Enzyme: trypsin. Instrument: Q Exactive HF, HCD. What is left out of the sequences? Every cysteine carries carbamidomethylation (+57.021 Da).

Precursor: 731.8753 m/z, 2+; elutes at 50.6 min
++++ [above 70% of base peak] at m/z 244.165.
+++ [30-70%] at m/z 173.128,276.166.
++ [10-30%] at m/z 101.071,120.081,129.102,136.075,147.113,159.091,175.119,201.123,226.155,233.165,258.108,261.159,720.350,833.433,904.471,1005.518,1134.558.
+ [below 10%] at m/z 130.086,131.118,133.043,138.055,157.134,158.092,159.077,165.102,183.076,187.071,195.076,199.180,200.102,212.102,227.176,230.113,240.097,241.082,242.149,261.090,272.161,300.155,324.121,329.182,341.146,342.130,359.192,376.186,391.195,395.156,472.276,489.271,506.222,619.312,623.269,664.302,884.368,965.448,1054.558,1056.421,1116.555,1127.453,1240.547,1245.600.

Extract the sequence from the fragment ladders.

Precursor m/z 731.8753 at 2+ works out to 1461.736 Da neutral mass.

The y series is read from the C-terminus and starts from water plus a proton (19.018):
y1 175.119: +156.101 = R
y2 276.166: +101.047 = T
y3 391.195: +115.029 = D
y4 506.222: +115.027 = D
y5 619.312: +113.090 = L/I
y6 720.350: +101.038 = T
y7 833.433: +113.083 = L/I
y8 904.471: +71.038 = A
y9 1005.518: +101.047 = T
y10 1134.558: +129.040 = E
Last y ion to MH+: 328.19 = an unassigned stretch

b ladder as read from the N-terminus, with a proton (1.007) as the base:
b2 201.123: +200.116 = a mass that would fit L/I + S, or T + V
b3 329.182: +128.059 = Q

From these steps alone: {200.116}QETALTLDDTR. Read L as L or I.

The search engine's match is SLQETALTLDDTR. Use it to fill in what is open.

200.116 Da is SL, whose residues add up to 200.116.
Calculated mass 1461.731 Da; observed 1461.736 Da.

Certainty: high
Labelled peaks:
- 175.119: y(1)
- 276.166: y(2)
- 391.195: y(3)
- 506.222: y(4)
- 619.312: y(5)
- 720.350: y(6)
- 833.433: y(7)
- 904.471: y(8)
- 1005.518: y(9)
- 1134.558: y(10)
- 201.123: b(2)
- 329.182: b(3)
- 158.092: y(1)-17
- 1116.555: y(10)-18
- 1245.600: y(11)-17
- 1054.558: b(10)-18
- 173.128: a(2)
- 101.071: immonium Q